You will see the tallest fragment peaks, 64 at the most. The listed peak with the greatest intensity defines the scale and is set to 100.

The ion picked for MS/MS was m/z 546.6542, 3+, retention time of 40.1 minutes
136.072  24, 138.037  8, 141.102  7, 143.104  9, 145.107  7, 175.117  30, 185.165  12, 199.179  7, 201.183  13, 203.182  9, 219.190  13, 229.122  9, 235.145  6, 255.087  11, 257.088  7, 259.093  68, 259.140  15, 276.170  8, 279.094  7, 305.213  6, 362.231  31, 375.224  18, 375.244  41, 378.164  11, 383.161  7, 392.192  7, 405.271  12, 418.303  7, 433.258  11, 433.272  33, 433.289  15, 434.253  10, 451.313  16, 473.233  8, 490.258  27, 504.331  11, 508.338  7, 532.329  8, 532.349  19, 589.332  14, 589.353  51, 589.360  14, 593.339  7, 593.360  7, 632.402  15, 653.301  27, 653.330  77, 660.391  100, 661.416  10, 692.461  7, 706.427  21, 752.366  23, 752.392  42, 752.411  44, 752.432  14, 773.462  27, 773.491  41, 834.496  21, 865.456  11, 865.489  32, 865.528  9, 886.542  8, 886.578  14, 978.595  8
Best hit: (+304.21)-GAVGALLVYDISR
Conf.: 50%
Close rivals: (+304.21)-GAVGALLVYDVTR, 40%
More than one peptide fits the precursor and some of the fragments.
Observed mass: 1636.941 Da
Labelled peaks under the best match:
y1	175.117
intact tag	305.213
b1	362.231
int VYD	378.164
a2	405.271
b2	433.272
y4-NH3	473.233
y4	490.258
b3	532.349
b4	589.360
a5	632.402
y5	653.330
b5	660.391
y6	752.392
b6	773.491
y7	865.489
b7	886.578

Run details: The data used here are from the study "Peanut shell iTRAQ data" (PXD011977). Organism: Arachis hypogaea. The protease used was trypsin. The measurements were made on TripleTOF 5600.